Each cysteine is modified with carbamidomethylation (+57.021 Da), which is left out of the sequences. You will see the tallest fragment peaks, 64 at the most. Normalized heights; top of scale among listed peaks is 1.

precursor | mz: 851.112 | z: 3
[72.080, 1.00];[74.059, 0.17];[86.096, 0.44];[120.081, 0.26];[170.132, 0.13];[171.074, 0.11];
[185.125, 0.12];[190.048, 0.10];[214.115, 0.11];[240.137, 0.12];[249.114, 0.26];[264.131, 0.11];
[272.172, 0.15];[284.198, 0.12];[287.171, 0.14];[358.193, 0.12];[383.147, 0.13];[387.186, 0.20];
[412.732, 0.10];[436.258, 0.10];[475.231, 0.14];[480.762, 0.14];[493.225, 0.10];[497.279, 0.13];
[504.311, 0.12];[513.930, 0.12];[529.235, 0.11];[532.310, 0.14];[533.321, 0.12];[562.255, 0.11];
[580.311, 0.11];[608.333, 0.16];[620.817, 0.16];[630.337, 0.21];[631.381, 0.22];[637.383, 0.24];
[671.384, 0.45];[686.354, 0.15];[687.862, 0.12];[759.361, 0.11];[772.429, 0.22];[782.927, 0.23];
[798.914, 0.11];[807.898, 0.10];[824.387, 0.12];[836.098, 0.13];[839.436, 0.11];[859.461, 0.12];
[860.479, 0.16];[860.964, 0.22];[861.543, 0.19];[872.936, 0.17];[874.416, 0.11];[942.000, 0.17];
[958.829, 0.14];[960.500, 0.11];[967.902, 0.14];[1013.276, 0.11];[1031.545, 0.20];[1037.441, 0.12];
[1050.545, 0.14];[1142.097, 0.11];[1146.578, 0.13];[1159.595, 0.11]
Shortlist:
- IAVTFVNGVEEVFDATSTPAQSIR (prob. 90%)
Cleavages seen: 10 of 23
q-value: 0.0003
Annotation: [(72.080, "V immonium"), (74.059, "T immonium"), (86.096, "L/I immonium"), (120.081, "F immonium"), (284.198, "b3"), (387.186, "int(TSTP)"), (480.762, "y9++"), (532.310, "b5"), (631.381, "b6"), (671.384, "y6"), (687.862, "y13-H2O++"), (772.429, "y7"), (859.461, "y8"), (960.500, "y9"), (1031.545, "y10"), (1146.578, "y11"), (1159.595, "b11")]

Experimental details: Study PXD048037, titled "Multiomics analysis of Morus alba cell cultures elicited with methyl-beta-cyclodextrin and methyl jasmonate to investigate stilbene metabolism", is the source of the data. Origin (species): Morus alba. Recorded for this sample: material: suspension culture cells; extract: total protein, phenol extraction, tryptic digest. Proteins were subjected to digestion with trypsin. Precursors were fragmented using CID; instrument: 6550 iFunnel Q-TOF LC/MS.